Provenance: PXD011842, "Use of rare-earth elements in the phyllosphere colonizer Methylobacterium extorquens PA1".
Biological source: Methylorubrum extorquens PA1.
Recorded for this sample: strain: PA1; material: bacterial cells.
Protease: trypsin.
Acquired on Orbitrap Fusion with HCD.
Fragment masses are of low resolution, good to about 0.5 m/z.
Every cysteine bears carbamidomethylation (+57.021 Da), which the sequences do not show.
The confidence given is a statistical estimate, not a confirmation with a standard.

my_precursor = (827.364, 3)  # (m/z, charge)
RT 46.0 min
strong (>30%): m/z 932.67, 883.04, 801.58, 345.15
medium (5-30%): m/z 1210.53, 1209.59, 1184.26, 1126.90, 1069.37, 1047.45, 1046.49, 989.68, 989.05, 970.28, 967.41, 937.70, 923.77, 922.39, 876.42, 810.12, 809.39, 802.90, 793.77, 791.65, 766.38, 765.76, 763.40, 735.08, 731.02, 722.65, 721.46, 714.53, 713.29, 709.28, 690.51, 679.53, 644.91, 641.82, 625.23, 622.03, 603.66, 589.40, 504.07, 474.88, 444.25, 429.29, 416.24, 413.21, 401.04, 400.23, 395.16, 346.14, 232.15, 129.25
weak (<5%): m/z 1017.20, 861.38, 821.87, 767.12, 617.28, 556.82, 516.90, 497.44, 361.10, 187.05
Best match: LDDCIVYASGRPCPMCHAAMR
How sure: confident
Modifications: only the fixed ones
Formula: C101H162N32O31S5
Theoretical neutral mass: 2479.0687 Da
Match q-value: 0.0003
Precursor neutral mass: 2479.070 Da
Residues the ladder does not order: S9-P14, M15-H17, A18-R21
Annotation:
ion	m/z
y7+	876.42
y13++	765.76
y14++	801.58
y15++	883.04
y16++	932.67
y17++	989.05
y18++	1069.37
y19++	1126.90
y20++	1184.26
b4+	504.07
b5+	617.28
b14++	802.90
b17++	1017.20
b7-H2O+	861.38